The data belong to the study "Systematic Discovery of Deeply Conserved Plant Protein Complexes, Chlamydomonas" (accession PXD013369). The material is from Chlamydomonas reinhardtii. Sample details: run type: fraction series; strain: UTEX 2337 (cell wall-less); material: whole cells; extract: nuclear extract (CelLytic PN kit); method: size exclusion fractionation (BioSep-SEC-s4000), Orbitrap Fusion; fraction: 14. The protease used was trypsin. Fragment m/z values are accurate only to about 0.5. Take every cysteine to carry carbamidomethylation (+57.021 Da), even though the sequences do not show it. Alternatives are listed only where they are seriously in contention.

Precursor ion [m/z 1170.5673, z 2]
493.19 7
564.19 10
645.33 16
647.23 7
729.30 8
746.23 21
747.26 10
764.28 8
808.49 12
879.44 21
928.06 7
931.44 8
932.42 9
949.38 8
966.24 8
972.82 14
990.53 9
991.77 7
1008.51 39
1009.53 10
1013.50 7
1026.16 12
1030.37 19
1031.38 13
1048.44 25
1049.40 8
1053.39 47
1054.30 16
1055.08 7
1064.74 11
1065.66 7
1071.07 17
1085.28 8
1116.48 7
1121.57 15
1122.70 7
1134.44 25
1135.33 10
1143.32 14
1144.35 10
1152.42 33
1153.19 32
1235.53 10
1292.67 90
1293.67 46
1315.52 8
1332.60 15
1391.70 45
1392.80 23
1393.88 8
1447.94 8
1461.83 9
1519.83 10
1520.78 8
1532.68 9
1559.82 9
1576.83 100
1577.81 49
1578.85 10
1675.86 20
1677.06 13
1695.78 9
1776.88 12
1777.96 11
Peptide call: NCW(diox)ATVGQVGNIEAYNLTIGK
Assignment confidence: 85%
Other contenders: something unlisted 15%
Elemental formula: C101H158N28O34S | Precursor error: -0.7 ppm | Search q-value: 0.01 | From protein: Large ribosomal subunit protein uL2c (rpl2, Q8HTL2) | Protein positions: 189-209 | Measured neutral mass: 2339.120 Da
Ions assigned:
m/z 493.19: b3
m/z 564.19: b4
m/z 645.33: y6
m/z 647.23: b5-H2O
m/z 746.23: b6-H2O
m/z 764.28: b6
m/z 808.49: y7
m/z 879.44: y8
m/z 931.44: b8-H2O
m/z 932.42: b8-NH3
m/z 949.38: b8
m/z 990.53: y9-H2O
m/z 1008.51: y9
m/z 1009.53: y9 iso1
m/z 1030.37: b9-H2O
m/z 1048.44: b9
m/z 1049.40: b9 iso1
m/z 1121.57: y10
m/z 1122.70: y10 iso1
m/z 1235.53: y11
m/z 1292.67: y12
m/z 1293.67: y12 iso1
m/z 1315.52: b12-NH3
m/z 1332.60: b12
m/z 1391.70: y13
m/z 1392.80: y13 iso1
m/z 1519.83: y14
m/z 1520.78: y14 iso1
m/z 1532.68: b14
m/z 1559.82: y15-NH3
m/z 1576.83: y15
m/z 1577.81: y15 iso1
m/z 1675.86: y16
m/z 1677.06: y16 iso1
m/z 1695.78: b15
m/z 1776.88: y17
m/z 1777.96: y17 iso1